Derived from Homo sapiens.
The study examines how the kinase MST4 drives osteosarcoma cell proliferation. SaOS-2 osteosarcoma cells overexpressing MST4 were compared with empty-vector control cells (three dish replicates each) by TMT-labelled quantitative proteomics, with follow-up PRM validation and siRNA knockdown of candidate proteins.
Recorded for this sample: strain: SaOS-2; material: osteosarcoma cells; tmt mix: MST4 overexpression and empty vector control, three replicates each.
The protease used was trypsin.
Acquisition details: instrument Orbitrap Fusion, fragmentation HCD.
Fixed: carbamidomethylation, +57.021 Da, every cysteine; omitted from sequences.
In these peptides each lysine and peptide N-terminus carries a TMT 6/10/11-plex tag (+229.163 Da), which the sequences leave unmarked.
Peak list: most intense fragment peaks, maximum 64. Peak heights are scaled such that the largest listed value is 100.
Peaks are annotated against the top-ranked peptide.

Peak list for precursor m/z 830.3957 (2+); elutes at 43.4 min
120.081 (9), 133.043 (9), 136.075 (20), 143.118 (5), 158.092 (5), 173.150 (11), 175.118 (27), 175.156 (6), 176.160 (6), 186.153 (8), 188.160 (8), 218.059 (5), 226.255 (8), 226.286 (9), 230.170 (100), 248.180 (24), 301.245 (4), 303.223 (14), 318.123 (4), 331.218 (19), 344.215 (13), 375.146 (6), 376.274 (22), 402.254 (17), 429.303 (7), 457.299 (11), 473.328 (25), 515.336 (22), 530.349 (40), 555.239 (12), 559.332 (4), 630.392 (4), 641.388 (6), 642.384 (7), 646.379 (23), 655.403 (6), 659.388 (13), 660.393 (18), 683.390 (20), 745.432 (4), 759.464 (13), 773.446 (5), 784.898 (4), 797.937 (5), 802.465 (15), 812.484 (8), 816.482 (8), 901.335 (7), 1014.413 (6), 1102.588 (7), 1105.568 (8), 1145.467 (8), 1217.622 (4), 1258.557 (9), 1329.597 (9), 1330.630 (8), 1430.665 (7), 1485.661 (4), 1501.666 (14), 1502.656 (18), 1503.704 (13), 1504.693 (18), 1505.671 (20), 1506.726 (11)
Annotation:
- 175.12: y1 +R
- 555.24: y4 +YGC
- 901.34: y7 +GCE
- 1014.41: y8 +L
- 1145.47: y9 +M
- 1258.56: y10 +L
- 1329.60: y11 +A
- 331.22: b1 +T
- 402.25: b2 +A
- 515.34: b3 +L
- 646.38: b4 +M
- 759.46: b5 +L
- 816.48: b6 +G
- 1105.57: b8 +CE
- 1485.66: b11 +YGC
- 158.09: y1-NH3
- 318.12: y2-NH3
- 375.15: y3-NH3
- 303.22: a1
- 133.04: imm(C(cam))
- 136.08: imm(Y)
- 230.17: tag ion
Peptide: TALMLGCEYGCR, 0.99
Mods: only the fixed ones | Theoretical neutral mass: 1658.7782 Da | Explained intensity: 43% | Cleavages seen: 8 of 11 | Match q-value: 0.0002 | Species: Homo sapiens | Residues whose order the peaks leave open: C7-E8, Y9-C11